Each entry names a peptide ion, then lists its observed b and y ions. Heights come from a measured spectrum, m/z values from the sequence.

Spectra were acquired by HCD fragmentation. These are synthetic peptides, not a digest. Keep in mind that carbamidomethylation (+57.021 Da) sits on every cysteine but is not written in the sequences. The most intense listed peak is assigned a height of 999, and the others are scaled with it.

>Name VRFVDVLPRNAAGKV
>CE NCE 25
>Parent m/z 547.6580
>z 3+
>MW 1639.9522
mass/charge, Height, assignment
118.0863, 125, y1
246.1812, 83, y2
406.7405, 42, y8^2
512.8167, 583, y10^2
617.3406, 416, b5
634.3671, 83, b11^2
669.8857, 541, b12^2
698.3964, 999, b13^2
716.4090, 250, b6
762.4439, 333, b14^2
771.4492, 125, y14^2
812.4737, 83, y8
829.4930, 42, b7
//

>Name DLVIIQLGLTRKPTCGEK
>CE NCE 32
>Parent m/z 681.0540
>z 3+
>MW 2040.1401
mass/charge, Height, assignment
147.1128, 90, y1
229.1183, 999, b2
328.1867, 549, b3
333.1768, 30, y3
441.2708, 140, b4
493.2075, 50, y4
538.7795, 10, y9^2
554.3548, 10, b5
594.2552, 20, y5
595.3215, 30, y10^2
623.8323, 230, y11^2
680.3743, 260, y12^2
691.3079, 130, y6
744.4036, 470, y13^2
800.9456, 949, y14^2
819.4029, 50, y7
857.4876, 999, y15^2
907.0219, 390, y16^2
975.5040, 20, y8
1076.5518, 40, y9
1189.6357, 10, y10
1246.6572, 100, y11
1359.7413, 70, y12
1487.7999, 20, y13
//

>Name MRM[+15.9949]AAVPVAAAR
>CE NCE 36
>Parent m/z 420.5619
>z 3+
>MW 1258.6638
mass/charge, Height, assignment
175.1190, 260, y1
218.0958, 40, b3^2
246.1561, 40, y2
253.6143, 60, b4^2
288.1489, 50, b2
289.1329, 10, b5^2
292.6794, 130, y6^2
317.1932, 100, y3
388.2303, 759, y4
435.1843, 90, b3
487.2987, 440, y5
506.2214, 200, b4
577.2585, 380, b5
584.3515, 999, y6
676.3269, 180, b6
//

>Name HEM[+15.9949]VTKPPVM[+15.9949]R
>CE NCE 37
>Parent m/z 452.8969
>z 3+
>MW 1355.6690
mass/charge, Height, assignment
161.5808, 23, y2^2
175.1190, 232, y1
207.5757, 46, b3^2
211.1150, 70, y3^2
259.6414, 279, y4^2
267.1088, 999, b2
307.6338, 93, b5^2
308.1678, 837, y5^2
322.1544, 46, y2
372.2153, 23, y6^2
414.1442, 395, b3
420.2076, 70, b7^2
421.2228, 232, y3
513.2126, 372, b4
518.2755, 976, y4
614.2603, 139, b5
615.3283, 813, y5
742.3552, 46, b6
743.4233, 46, y6
844.4709, 23, y7
//

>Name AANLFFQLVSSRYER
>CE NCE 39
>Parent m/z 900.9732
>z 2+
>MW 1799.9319
mass/charge, Height, assignment
143.0815, 220, b2
175.1190, 410, y1
257.1244, 999, b3
304.1616, 30, y2
370.2085, 240, b4
448.7329, 20, y7^2
467.2249, 90, y3
505.2749, 30, y8^2
517.2769, 80, b5
569.3042, 30, y9^2
642.8384, 60, y10^2
664.3453, 30, b6
710.3580, 20, y5
716.3726, 60, y11^2
772.9146, 50, y12^2
792.4039, 20, b7
797.3900, 40, y6
829.9361, 40, y13^2
865.4547, 30, y14^2
896.4584, 50, y7
905.4880, 10, b8
1009.5425, 40, y8
1137.6011, 50, y9
1284.6696, 60, y10
1334.7216, 10, b12
1431.7379, 40, y11
1626.8275, 20, b14
//

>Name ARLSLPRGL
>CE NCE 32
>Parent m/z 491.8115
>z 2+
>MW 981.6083
mass/charge, Height, assignment
132.1019, 111, y1
189.1234, 166, y2
228.1455, 250, b2
397.7534, 527, b7^2
426.2641, 111, b8^2
428.2616, 83, b4
442.2773, 416, y4
456.2929, 83, y8^2
541.3456, 805, b5
555.3613, 166, y5
642.3933, 777, y6
755.4774, 999, y7
//

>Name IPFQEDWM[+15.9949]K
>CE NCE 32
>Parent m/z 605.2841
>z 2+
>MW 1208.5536
mass/charge, Height, assignment
147.1128, 150, y1
211.1441, 150, b2
294.1482, 60, y2
358.2125, 30, b3
480.2275, 130, y3
486.2711, 20, b4
500.2157, 40, y7^2
548.7421, 999, y8^2
595.2545, 70, y4
615.3137, 20, b5
724.2971, 150, y5
730.3406, 70, b6
852.3557, 240, y6
916.4199, 20, b7
999.4241, 350, y7
1096.4768, 160, y8
//

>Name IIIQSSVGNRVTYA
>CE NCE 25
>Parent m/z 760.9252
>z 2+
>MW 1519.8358
mass/charge, Height, assignment
227.1754, 999, b2
253.1183, 539, y2
340.2595, 230, b3
354.1660, 190, y3
468.3181, 180, b4
584.3458, 240, b11^2
634.8697, 310, b12^2
647.8411, 440, y12^2
716.4014, 180, b13^2
780.3999, 799, y7
879.4683, 230, y8
966.5003, 440, y9
1053.5323, 699, y10
1167.6844, 270, b11
1181.5909, 509, y11
1268.7321, 310, b12
1294.6750, 430, y12
//